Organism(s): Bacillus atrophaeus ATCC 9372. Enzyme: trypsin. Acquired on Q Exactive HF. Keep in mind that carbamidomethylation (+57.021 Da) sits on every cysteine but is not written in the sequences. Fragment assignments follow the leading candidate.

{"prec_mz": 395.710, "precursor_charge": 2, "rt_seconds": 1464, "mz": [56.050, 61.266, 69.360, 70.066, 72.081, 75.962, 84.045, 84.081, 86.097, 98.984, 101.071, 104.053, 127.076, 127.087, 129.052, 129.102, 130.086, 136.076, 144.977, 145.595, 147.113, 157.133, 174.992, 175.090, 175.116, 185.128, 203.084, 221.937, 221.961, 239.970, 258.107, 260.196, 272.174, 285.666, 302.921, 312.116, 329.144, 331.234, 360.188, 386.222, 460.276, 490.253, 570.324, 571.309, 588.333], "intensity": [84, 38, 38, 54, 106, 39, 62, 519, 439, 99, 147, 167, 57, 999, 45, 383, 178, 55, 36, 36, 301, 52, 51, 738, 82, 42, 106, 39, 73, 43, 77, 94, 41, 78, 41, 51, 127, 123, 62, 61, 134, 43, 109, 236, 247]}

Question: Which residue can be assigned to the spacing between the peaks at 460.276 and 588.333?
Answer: Gap: 128.057 | Match: glutamine (Q) | Residue mass: 128.059

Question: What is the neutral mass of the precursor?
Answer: The expression (m/z − 1.00728) × 2 evaluates to 789.405 Da.

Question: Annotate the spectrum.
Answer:
147.113 → y1+
260.196 → y2+
331.234 → y3+
460.276 → y4+
588.333 → y5+
360.188 → y6++
203.084 → b2+
129.102 → y1-H2O+
130.086 → y1-NH3+
570.324 → y5-H2O+
571.309 → y5-NH3+
285.666 → y5-H2O++
175.090 → a2+
157.133 → AI-CO internal
185.128 → AI internal
258.107 → QE internal
329.144 → QEA internal
84.045 → imm. E-H2O
84.081 → imm. K-NH3
86.097 → imm. L/I
101.071 → imm. Q
104.053 → imm. M

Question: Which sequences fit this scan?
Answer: AMQEAIK (confident, 99%)

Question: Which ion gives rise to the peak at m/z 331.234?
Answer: The identity of the m/z 331.234 peak is y3+: the last 3 residues (AIK), charge 1+.

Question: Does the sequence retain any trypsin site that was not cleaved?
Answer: No, none.

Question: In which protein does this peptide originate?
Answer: 3-oxoacyl-[acyl-carrier-protein] synthase 2 (BATR1942_03300, A0ABM5LV39), residues 282 to 288.

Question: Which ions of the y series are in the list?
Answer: y1, y2, y3, y4, y5 and y6.